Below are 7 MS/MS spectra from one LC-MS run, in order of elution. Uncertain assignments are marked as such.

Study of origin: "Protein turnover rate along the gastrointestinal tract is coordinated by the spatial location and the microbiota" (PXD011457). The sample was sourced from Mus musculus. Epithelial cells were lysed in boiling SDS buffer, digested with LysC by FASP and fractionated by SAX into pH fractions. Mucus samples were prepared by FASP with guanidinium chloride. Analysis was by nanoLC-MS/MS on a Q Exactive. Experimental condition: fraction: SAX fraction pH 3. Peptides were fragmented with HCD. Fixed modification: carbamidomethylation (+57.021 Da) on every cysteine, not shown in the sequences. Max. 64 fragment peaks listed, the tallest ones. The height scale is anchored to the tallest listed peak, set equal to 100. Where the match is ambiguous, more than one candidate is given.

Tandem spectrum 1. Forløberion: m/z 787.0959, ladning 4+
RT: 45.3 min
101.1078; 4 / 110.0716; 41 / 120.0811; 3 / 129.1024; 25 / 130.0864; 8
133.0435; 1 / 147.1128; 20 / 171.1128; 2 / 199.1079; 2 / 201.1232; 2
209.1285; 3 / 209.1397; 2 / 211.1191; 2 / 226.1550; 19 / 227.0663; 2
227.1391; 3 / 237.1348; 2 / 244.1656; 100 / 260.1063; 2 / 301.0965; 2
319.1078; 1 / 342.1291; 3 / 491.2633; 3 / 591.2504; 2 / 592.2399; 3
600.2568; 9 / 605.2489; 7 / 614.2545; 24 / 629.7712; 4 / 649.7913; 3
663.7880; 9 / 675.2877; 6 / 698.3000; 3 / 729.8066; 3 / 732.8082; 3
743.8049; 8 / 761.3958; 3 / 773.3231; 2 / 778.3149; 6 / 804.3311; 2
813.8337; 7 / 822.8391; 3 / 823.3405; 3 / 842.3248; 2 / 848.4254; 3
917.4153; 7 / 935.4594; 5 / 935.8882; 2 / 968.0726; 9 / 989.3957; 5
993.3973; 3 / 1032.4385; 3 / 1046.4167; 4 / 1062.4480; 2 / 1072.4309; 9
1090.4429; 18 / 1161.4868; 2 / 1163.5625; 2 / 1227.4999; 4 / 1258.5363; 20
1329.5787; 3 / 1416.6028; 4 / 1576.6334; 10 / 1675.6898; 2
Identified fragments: y1 +K 147.1128; y2 +P 244.1656; b2 +EN[Ammonia-loss] 227.0663; b8 842.3248; b9 +F 989.3957; b10 +T 1090.4429; b11 +H 1227.4999; b11++ 614.2545; b12++ +V 663.7880; b13++ +C 743.8049; b15++ +SA 822.8391; b17++ +PE 935.8882; b18++ +D 993.3973; b26+++ 968.0726; y1-H2O 129.1024; y1-NH3 130.0864; y2-H2O 226.1550; y2-NH3 227.1391; b10-H2O 1072.4309; b11-H2O++ 605.2489; b14-H2O++ 778.3149; b15-H2O++ 813.8337; a10 1062.4480; int. HV-CO 209.1397; int. HV 237.1348; int. VC 260.1063; int. CSA-H2O 301.0965; int. CSA 319.1078; int. PED 342.1291; K immonium 101.1078; H immonium 110.0716; F immonium 120.0811; C(cam) immonium 133.0435; b15++ M+1 823.3405
Best hit: EN[Ammonia-loss]GGDRETFTHVCSAPEDIECRAATDPK
Confidence in the match: unlikely, 35%

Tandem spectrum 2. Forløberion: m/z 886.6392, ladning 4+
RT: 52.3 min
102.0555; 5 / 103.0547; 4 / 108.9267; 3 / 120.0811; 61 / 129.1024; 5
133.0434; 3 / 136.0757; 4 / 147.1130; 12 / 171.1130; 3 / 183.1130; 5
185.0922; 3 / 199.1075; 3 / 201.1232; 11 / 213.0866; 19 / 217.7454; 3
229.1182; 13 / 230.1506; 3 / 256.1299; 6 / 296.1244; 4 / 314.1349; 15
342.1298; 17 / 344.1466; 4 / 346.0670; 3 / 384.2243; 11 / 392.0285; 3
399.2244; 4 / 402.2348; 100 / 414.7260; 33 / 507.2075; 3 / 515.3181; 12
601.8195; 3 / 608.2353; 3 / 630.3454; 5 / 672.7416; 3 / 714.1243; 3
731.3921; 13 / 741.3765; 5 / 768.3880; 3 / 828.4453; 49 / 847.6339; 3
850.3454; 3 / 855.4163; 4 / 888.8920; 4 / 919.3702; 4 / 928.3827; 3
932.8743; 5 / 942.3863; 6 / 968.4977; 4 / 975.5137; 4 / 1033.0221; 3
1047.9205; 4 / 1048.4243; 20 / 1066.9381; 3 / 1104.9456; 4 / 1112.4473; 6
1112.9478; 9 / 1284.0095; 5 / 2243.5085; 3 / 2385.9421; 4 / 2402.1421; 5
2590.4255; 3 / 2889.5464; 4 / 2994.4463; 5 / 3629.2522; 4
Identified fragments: y1 +K 147.1130; y4 +PGT 402.2348; y5 +I 515.3181; y6 +D 630.3454; y7 +T 731.3921; y8 +P 828.4453; y8++ 414.7260; y9 +F 975.5137; b2 +LD 229.1182; b3 +D 344.1466; b22++ 1284.0095; y1-H2O 129.1024; y2-H2O 230.1506; y4-H2O 384.2243; b19-NH3++ 1104.9456; a2 201.1232; int. TP-CO 171.1130; int. PS 185.0922; int. TP 199.1075; int. DP 213.0866; int. PGT 256.1299; int. TPD-H2O 296.1244; int. TPD 314.1349; int. PDE 342.1298; E immonium 102.0555; F immonium 120.0811; C(cam) immonium 133.0434; Y immonium 136.0757
Best hit: LDDPSCPRPECYRSCGSSTPDEFPTDIPGTK at M+2
Confidence in the match: probable, 90%

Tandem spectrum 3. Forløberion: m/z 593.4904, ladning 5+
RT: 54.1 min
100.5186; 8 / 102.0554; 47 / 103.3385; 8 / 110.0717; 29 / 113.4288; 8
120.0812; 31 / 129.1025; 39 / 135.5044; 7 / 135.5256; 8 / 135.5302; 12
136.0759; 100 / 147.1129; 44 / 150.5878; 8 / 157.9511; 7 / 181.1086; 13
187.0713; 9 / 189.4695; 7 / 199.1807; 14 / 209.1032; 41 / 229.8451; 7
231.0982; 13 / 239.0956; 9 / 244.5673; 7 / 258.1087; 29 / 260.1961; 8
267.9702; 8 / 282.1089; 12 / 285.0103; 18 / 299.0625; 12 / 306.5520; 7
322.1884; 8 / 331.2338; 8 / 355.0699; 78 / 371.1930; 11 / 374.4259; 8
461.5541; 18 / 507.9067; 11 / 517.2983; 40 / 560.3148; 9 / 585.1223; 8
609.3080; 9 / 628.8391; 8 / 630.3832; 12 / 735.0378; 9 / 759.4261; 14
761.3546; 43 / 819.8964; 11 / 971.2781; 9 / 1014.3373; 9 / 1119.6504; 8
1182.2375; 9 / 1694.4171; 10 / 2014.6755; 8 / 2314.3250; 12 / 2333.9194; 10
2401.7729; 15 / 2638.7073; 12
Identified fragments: y1 +K 147.1129; y2 +L 260.1961; y3 +A 331.2338; y5 +GE 517.2983; y6 +I 630.3832; y7 +E 759.4261; b2 +HA 209.1032; b3 +L 322.1884; b15++ 819.8964; y1-H2O 129.1025; b14-H2O++ 761.3546; a2 181.1086; int. GEA 258.1087; int. IGEA 371.1930; E immonium 102.0554; H immonium 110.0717; Y immonium 136.0759
Best hit: HALSAGYRHIDCASVYGNETEIGEALK at M+2
Confidence in the match: probable, 90%

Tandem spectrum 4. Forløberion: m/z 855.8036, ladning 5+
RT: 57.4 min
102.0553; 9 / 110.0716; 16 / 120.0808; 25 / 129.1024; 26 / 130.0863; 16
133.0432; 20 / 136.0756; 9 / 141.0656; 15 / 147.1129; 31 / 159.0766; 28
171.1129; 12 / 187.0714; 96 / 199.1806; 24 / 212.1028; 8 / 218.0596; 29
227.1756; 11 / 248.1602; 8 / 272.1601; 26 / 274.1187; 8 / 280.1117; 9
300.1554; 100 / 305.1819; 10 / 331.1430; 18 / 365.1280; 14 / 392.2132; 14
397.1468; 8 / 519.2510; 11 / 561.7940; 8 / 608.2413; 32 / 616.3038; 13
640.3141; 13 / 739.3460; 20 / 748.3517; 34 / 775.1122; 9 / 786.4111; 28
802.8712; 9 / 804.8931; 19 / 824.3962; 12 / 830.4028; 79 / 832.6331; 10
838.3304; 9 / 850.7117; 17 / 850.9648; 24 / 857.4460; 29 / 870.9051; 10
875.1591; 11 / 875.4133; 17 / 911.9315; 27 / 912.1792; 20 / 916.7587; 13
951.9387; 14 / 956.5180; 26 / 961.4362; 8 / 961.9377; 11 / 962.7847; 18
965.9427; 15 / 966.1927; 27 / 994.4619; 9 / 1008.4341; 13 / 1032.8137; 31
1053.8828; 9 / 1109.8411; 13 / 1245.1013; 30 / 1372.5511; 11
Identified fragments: y1 +K 147.1129; y2 +T 248.1602; y3 +G 305.1819; y4 +S 392.2132; y23++ 1245.1013; y23+++ 830.4028; y26+++ +GSD 916.7587; y29+++ +PNH 1032.8137; b2 +GE 187.0714; b3 +L 300.1554; y1-H2O 129.1024; y1-NH3 130.0863; a2 159.0766; a3 272.1601; int. LG 171.1129; int. LL-CO 199.1806; int. PN 212.1028; int. GC 218.0596; int. LL 227.1756; int. LGC 331.1430; int. GCF 365.1280; int. HGSD 397.1468; int. PNHGSD 608.2413; E immonium 102.0553; H immonium 110.0716; F immonium 120.0808; C(cam) immonium 133.0432; Y immonium 136.0756
Best hit: GELLGCFGLTEPNHGSDPGGMETRARHNPSNQSYTLSGTK at M+2
Confidence in the match: possible, 60%

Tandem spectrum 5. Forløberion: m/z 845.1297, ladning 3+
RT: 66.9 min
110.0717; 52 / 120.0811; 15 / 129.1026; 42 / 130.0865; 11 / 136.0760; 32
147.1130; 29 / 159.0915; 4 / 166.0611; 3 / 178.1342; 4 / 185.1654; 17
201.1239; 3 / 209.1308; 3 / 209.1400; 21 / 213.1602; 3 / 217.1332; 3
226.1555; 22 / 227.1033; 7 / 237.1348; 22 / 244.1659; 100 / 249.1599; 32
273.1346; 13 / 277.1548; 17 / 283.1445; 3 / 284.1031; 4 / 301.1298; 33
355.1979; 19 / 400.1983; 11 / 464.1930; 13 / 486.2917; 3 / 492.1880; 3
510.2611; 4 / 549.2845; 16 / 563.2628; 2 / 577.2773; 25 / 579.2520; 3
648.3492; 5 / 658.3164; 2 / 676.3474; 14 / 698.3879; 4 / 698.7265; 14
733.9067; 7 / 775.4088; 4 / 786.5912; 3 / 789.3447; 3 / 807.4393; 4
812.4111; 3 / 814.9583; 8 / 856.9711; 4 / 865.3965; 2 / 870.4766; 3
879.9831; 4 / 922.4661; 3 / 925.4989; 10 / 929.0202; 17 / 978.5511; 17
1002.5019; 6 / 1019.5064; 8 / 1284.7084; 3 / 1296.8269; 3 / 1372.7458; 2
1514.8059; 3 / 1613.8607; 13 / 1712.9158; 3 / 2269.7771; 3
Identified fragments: y1 +K 147.1130; y2 +P 244.1659; y4 +LE 486.2917; y16++ 814.9583; y18++ +VE 929.0202; y19++ +V 978.5511; y20+++ +H 698.3879; b2 +IY 277.1548; b4 +YH 577.2773; b5 +V 676.3474; b6 +V 775.4088; y1-H2O 129.1026; y1-NH3 130.0865; y2-H2O 226.1555; y3-H2O 355.1979; y17-H2O++ 870.4766; a2 249.1599; a4 549.2845; a5 648.3492; int. LV-CO 185.1654; int. HV-CO 209.1400; int. LV 213.1602; int. EP 227.1033; int. HV 237.1348; int. YH-CO 273.1346; int. YH 301.1298; int. YHV 400.1983; int. YYH 464.1930; int. YYHV 563.2628; H immonium 110.0717; Y immonium 136.0760; y20+++ M+1 698.7265
Best hit: IYYHVVETGSMGARLVAAKLEPK at M+1
Confidence in the match: probable, 90%

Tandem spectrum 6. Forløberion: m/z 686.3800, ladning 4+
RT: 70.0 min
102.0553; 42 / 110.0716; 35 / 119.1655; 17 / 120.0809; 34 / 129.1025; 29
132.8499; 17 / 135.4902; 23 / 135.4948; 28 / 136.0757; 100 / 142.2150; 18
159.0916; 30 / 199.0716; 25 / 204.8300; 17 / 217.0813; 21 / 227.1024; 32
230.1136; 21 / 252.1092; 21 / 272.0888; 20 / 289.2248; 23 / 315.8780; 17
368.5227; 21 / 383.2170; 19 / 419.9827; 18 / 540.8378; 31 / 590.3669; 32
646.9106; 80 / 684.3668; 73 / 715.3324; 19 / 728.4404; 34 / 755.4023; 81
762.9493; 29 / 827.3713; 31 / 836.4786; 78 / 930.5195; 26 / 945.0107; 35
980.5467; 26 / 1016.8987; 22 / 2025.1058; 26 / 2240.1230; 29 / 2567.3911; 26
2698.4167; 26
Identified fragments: y6 684.3668; y7 +A 755.4023; b9++ 540.8378; b10++ +V 590.3669; b11++ +L 646.9106; b12++ +Y 728.4404; b14++ +SE 836.4786; y1-H2O 129.1025; b13-H2O++ 762.9493; int. SE-H2O 199.0716; int. SE 217.0813; E immonium 102.0553; H immonium 110.0716; Y immonium 136.0757
Best hit: LLRTRNNVLVLYSESEVAAESHLK at M+1
Confidence in the match: probable, 90%

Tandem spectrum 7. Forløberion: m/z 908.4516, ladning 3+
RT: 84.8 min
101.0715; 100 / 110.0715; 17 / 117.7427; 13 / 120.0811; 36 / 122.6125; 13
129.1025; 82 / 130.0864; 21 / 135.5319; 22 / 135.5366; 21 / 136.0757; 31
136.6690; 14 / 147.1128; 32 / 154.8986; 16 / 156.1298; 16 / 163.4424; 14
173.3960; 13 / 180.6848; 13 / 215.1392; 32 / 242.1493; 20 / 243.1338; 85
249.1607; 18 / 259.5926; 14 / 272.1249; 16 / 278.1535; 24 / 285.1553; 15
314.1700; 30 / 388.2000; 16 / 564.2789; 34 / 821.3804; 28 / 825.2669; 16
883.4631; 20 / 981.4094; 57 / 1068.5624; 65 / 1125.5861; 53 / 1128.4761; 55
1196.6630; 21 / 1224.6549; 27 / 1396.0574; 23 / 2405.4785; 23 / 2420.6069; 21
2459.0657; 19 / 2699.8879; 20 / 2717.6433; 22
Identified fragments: y1 +K 147.1128; y2 +M 278.1535; y5 +GTQ 564.2789; y7 +EQ 821.3804; y8 +C 981.4094; y9 +F 1128.4761; b2 +IE 243.1338; b3 +A 314.1700; b9 1068.5624; b10 +G 1125.5861; b11 +V 1224.6549; y1-H2O 129.1025; y1-NH3 130.0864; y3-H2O 388.2000; a2 215.1392; a11 1196.6630; int. LQ 242.1493; int. DGV 272.1249; int. GVQ 285.1553; Q immonium 101.0715; F immonium 120.0811
Best hit: IEALQRELDGVQLQFCEQGTQMK at M+2
Confidence in the match: confident, 98%